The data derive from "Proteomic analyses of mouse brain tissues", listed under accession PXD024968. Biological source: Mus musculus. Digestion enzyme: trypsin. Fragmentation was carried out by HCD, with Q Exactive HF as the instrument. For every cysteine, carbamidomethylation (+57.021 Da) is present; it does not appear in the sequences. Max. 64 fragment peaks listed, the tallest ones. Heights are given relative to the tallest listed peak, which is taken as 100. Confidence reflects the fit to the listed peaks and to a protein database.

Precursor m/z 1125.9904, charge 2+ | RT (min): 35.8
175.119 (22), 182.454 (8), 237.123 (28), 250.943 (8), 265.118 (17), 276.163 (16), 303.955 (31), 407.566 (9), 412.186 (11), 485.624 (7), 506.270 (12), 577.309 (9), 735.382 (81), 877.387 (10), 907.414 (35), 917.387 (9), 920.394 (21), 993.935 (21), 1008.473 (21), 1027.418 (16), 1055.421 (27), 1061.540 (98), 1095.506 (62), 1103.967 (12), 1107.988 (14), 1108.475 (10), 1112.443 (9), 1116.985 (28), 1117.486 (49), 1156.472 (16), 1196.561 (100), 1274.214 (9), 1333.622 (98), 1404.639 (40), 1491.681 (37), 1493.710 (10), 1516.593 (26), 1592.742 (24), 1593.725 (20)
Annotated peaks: 175.119 y1 | 276.163 y2 | 506.270 y4 | 577.309 y5 | 735.382 y7 | 907.414 y9 | 1008.473 y10 | 1095.506 y11 | 1196.561 y12 | 1333.622 y13 | 1404.639 y14 | 1491.681 y15 | 1592.742 y16 | 920.394 y18(2+) | 993.935 y19(2+) | 265.118 b2 | 412.186 b3 | 1055.421 b9 | 1156.472 b10 | 1516.593 b14 | 237.123 a2 | 1116.985 p-H2O(2+) | 1117.486 p-NH3(2+)
Proposed sequence: TYFSCTSAHTSTGDGTAMVTR
Certainty: 99%
Formula: C92H143N27O35S2; Calculated monoisotopic mass: 2249.9681 Da; Mass error: -0.8 ppm; Share of listed intensity explained: 74%; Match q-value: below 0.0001; Source protein: Succinate dehydrogenase [ubiquinone] flavoprotein subunit, mitochondrial (Sdha, Q8K2B3); Location: 262-282; Taxon: Mus musculus; Precursor neutral mass: 2249.966 Da